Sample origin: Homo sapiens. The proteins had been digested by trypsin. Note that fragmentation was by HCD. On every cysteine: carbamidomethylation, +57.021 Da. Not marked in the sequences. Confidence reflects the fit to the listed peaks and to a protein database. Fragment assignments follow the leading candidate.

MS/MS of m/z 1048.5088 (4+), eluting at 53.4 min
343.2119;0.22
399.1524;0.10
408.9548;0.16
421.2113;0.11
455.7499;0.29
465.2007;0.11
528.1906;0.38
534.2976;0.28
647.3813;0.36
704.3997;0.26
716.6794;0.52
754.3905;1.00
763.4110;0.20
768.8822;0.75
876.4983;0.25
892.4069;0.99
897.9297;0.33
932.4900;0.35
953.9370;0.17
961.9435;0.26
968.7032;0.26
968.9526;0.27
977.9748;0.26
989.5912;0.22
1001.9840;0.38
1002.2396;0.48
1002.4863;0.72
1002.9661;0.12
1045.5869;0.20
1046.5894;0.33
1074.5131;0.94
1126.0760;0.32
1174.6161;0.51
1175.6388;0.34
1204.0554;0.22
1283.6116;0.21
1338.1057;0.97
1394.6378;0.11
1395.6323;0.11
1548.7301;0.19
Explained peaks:
* 343.2119 = b3
* 399.1524 = int. EPGD
* 421.2113 = int. PPPE
* 534.2976 = int. PPPEL
* 647.3813 = int. PPPELI
* 716.6794 = y19^3+
* 754.3905 = y7
* 763.4110 = b7
* 768.8822 = y14^2+
* 876.4983 = b8
* 892.4069 = y24^3+
* 897.9297 = y16^2+
* 961.9435 = y17^2+
* 989.5912 = b9
* 1046.5894 = b10
* 1074.5131 = y19^2+
* 1126.0760 = b21-H2O^2+
* 1283.6116 = y35^3+
* 1338.1057 = y24^2+
Peptide: RSVPPPELIGPMLEPGDEEPQQEEPPTESRDPAPGQER
Match confidence: 0.90
Modifications: none
Elemental formula: C178H280N50O65S
Calculated mass: 4189.9862 Da
Precursor mass error: +4.7 ppm
Bond coverage: 11 of 37
Source protein: X antigen family member 3 (XAGE3, Q8WTP9)
Location: 15-52
Taxon: Homo sapiens
Precursor neutral mass: 4190.006 Da
Residues whose order the peaks leave open: R1-V3, P4-E7, P11-E14, P15-E19, P20-Q21, P25-D31, P32-R38